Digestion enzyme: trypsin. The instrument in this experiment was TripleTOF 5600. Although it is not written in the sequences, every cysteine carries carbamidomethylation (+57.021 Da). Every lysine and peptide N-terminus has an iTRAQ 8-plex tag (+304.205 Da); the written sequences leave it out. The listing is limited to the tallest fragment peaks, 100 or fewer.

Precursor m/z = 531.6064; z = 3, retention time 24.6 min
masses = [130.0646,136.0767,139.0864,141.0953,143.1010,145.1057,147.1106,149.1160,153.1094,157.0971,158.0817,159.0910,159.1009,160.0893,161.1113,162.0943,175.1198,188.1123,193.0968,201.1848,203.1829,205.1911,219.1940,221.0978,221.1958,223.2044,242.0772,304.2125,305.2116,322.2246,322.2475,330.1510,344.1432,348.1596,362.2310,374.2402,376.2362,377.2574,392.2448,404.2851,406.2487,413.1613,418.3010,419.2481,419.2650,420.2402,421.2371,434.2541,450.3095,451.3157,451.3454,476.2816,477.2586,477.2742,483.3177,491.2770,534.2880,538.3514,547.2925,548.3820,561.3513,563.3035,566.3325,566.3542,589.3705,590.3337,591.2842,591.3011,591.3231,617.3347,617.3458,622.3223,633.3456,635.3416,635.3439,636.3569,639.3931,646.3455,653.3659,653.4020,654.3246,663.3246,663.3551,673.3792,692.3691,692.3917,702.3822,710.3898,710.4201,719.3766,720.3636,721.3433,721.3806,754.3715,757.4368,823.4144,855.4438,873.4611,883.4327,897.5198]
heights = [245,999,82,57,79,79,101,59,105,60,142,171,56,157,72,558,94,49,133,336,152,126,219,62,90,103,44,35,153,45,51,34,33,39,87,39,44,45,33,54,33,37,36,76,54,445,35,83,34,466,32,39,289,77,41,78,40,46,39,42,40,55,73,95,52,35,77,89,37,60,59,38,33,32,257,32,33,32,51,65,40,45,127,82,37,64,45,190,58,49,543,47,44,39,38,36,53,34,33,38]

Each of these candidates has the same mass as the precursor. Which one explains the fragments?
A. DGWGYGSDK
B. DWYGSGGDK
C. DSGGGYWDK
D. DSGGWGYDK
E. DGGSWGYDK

(A)
The counts of b and y ions that match are 9 for A, 3 for B, 3 for C, 3 for D and 5 for E.

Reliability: high, 99%
Annotation:
* 451.3157 = y1+
* 566.3542 = y2+
* 653.3659 = y3+
* 710.3898 = y4+
* 873.4611 = y5+
* 420.2402 = b1+
* 477.2586 = b2+
* 720.3636 = b4+
* 883.4327 = b5+
* 636.3569 = y3-NH3+
* 692.3917 = y4-H2O+
* 855.4438 = y5-H2O+
* 392.2448 = a1+
* 635.3439 = a3+
* 692.3691 = a4+
* 136.0767 = Y immonium
* 159.0910 = W immonium
* 305.2116 = cleaved tag